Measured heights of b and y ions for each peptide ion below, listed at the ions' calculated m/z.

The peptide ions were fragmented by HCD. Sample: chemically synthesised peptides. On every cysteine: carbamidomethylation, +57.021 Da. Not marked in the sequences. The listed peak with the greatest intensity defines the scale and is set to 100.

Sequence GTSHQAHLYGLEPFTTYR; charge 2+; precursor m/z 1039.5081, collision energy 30
175.12: 29 <y1>
338.18: 12 <y2>
383.17: 26 <b4>
511.23: 52 <b5>
540.28: 12 <y4>
582.26: 62 <b6>
719.32: 50 <b7>
748.88: 5 <y12++>
784.40: 100 <y6>
832.41: 50 <b8>
913.44: 29 <y7>
916.96: 12 <y15++>
995.47: 29 <b9>
1026.53: 14 <y8>
1083.55: 69 <y9>
1165.57: 14 <b11>
1246.61: 88 <y10>
1294.62: 29 <b12>
1359.69: 52 <y11>
1496.75: 55 <y12>
1567.79: 31 <y13>
1695.85: 5 <y14>

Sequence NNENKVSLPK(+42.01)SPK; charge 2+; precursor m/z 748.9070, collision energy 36
147.11: 26 <y1>
229.09: 30 <b2>
244.17: 60 <y2>
331.20: 43 <y3>
358.14: 24 <b3>
598.36: 100 <y5>
711.44: 10 <y6>
798.47: 52 <y7>
897.54: 31 <y8>
899.46: 11 <b8>
1025.64: 9 <y9>

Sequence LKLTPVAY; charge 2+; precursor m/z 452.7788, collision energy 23
182.08: 100 <y1>
242.19: 8 <b2>
253.12: 46 <y2>
277.19: 2 <b5++>
326.72: 5 <b6++>
352.19: 2 <y3>
355.27: 3 <b3>
362.24: 9 <b7++>
449.24: 31 <y4>
456.32: 17 <b4>
550.29: 5 <y5>
553.37: 2 <b5>
652.44: 38 <b6>
663.37: 2 <y6>
723.48: 62 <b7>
791.47: 4 <y7>

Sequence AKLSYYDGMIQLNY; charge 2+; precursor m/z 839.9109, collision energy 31
182.08: 20 <y1>
200.14: 23 <b2>
296.12: 75 <y2>
313.22: 9 <b3>
409.21: 15 <y3>
563.32: 18 <b5>
635.81: 11 <b11++>
726.38: 16 <b6>
841.41: 17 <b7>
898.43: 11 <b8>
1029.47: 100 <b9>
1142.56: 69 <b10>
1270.61: 57 <b11>
1383.70: 17 <b12>

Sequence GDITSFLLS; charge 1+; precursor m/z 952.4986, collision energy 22
219.13: 2 <y2>
286.14: 1 <b3>
387.19: 5 <b4>
474.22: 4 <b5>
479.29: 7 <y4>
566.32: 4 <y5>
621.29: 36 <b6>
667.37: 4 <y6>
734.37: 100 <b7>
847.46: 78 <b8>

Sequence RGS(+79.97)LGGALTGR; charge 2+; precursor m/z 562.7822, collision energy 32
175.12: 36 <y1>
214.13: 30 <b2>
232.14: 22 <y2>
333.19: 16 <y3>
381.13: 10 <b3>
517.31: 11 <y5>
551.23: 11 <b5>
574.33: 14 <y6>
631.35: 58 <y7>
679.29: 16 <b7>
744.44: 100 <y8>
792.38: 17 <b8>
911.43: 12 <y9>

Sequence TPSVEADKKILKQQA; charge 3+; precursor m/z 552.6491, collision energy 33
199.11: 30 <b2>
218.11: 9 <y2>
286.14: 7 <b3>
346.17: 7 <y3>
385.21: 6 <b4>
414.77: 9 <y7++>
474.27: 18 <y4>
478.76: 4 <b9++>
478.82: 53 <y8++>
514.25: 6 <b5>
535.30: 7 <b10++>
536.33: 4 <y9++>
571.85: 9 <y10++>
587.35: 21 <y5>
591.84: 5 <b11++>
636.37: 25 <y11++>
655.89: 2 <b12++>
685.90: 30 <y12++>
700.31: 14 <b7>
700.44: 19 <y6>
719.92: 2 <b13++>
729.42: 100 <y13++>
777.95: 26 <y14++>
828.53: 9 <y7>
956.63: 3 <y8>
1071.65: 3 <y9>

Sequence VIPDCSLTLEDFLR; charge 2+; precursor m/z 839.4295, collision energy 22
213.16: 3 <b2>
679.34: 1 <y5>
733.35: 100 <y12++>
789.90: 1 <y13++>
893.47: 2 <y7>
1465.70: 5 <y12>

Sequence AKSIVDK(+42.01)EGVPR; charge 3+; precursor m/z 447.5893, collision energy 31
136.59: 3 <y2++>
175.12: 9 <y1>
200.14: 10 <b2>
272.17: 40 <y2>
287.17: 4 <b3>
364.21: 4 <y6++>
371.24: 6 <y3>
400.26: 7 <b4>
428.26: 100 <y4>
499.32: 8 <b5>
557.30: 49 <y5>
614.35: 8 <b6>
635.36: 1 <y11++>
727.41: 5 <y6>
784.46: 4 <b7>
842.44: 7 <y7>
941.51: 3 <y8>
970.52: 2 <b9>